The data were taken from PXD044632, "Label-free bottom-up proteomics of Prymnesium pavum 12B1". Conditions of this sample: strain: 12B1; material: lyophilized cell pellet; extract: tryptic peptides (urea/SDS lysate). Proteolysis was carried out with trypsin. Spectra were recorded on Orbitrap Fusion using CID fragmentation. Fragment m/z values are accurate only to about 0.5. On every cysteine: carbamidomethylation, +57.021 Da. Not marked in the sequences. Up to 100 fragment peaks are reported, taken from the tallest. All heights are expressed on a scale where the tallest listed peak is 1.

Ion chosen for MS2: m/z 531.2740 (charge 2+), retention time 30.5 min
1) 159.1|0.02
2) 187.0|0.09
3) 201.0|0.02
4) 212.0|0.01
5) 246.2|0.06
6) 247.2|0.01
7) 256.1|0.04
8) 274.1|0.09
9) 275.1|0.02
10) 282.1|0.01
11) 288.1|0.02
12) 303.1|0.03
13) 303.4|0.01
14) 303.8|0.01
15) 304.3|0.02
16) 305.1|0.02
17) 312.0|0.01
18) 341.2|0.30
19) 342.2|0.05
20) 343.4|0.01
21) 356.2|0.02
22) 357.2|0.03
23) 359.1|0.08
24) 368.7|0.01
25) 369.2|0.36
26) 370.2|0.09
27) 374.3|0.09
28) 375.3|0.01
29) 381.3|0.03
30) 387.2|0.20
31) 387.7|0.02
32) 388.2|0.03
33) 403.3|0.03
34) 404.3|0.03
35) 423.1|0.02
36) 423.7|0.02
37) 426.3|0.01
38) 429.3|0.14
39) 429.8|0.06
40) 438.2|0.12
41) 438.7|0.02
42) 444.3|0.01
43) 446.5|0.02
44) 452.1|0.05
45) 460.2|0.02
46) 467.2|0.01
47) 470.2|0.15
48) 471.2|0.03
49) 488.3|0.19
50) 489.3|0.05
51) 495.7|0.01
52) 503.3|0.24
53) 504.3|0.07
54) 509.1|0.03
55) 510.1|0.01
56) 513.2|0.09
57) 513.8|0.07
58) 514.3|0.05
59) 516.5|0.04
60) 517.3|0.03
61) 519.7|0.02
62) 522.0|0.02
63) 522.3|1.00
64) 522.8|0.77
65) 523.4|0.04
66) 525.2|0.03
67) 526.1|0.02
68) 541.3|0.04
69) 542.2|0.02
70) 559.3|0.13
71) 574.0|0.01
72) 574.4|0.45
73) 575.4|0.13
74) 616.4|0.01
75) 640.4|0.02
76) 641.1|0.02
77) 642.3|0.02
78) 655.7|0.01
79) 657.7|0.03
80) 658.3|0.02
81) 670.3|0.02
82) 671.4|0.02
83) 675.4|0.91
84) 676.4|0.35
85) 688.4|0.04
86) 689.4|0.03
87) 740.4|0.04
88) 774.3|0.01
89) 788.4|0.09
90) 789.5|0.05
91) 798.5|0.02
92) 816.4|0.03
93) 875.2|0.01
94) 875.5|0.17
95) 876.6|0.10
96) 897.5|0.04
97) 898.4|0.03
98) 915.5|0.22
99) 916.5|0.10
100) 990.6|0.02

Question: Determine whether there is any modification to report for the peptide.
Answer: The answer is no.

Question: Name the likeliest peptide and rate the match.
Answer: ADSLTAEQVK, almost certain

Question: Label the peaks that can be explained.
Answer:
a2 159.1
b2 187.0
b3-H2O 256.1
b3 274.1
y3-NH3 357.2
a4 359.1
b4-H2O 369.2
b4-H2O M+1 370.2
y3 374.3
y3 M+1 375.3
b4 387.2
y8-H2O^2+ 429.3
y8^2+ 438.2
b5-H2O 470.2
b5-H2O M+1 471.2
b5 488.3
b5 M+1 489.3
y4 503.3
y4 M+1 504.3
precursor-H2O^2+ 522.3
b6-H2O 541.3
b6 559.3
y5 574.4
y5 M+1 575.4
b7-H2O 670.3
y6 675.4
y6 M+1 676.4
b7 688.4
y7 788.4
y7 M+1 789.5
b8 816.4
y8 875.5
y8 M+1 876.6
b9-H2O 897.5
b9 915.5
b9 M+1 916.5